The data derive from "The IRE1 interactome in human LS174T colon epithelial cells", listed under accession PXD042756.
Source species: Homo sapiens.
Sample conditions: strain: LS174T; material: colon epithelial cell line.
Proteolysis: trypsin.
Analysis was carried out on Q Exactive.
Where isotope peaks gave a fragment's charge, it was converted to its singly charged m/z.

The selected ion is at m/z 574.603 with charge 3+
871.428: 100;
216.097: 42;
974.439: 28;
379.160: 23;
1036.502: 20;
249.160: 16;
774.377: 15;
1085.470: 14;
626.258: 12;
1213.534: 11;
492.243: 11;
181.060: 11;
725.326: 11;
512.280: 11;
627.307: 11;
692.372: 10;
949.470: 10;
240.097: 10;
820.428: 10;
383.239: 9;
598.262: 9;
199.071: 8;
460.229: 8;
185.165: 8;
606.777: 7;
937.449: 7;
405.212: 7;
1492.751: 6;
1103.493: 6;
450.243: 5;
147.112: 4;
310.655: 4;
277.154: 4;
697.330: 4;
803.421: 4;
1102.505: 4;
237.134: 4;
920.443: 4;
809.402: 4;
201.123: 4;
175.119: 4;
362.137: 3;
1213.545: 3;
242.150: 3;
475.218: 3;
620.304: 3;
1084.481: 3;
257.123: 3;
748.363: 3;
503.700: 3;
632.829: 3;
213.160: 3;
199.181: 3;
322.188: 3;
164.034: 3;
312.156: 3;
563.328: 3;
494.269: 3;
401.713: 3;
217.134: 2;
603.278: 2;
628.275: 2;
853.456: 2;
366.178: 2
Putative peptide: SQYLQQCPFDEHVK (prob. 99%)
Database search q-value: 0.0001; Protein match: Albumin (ALB, P02769); Protein's organism: Bos taurus; Precursor neutral mass: 1720.787 Da
Peak annotations:
* 147.112 = y1
* 199.071 = b2-NH3
* 216.097 = b2
* 237.134 = internal HV
* 242.150 = internal LQ
* 249.160 = internal YL-CO
* 257.123 = internal QQ
* 277.154 = internal YL
* 362.137 = b3-NH3
* 366.178 = internal EHV
* 379.160 = b3
* 383.239 = y3
* 405.212 = internal QYL
* 475.218 = b4-NH3
* 492.243 = b4
* 494.269 = y4-H2O
* 512.280 = y4
* 603.278 = b5-NH3
* 606.777 = y10-H2O^2+
* 620.304 = b5
* 626.258 = internal PFDEH
* 627.307 = y5
* 725.326 = internal PFDEHV
* 748.363 = b6
* 774.377 = y6
* 871.428 = y7
* 974.439 = y8
* 1084.481 = y9-H2O
* 1085.470 = y9-NH3
* 1102.505 = y9
* 1213.534 = y10-NH3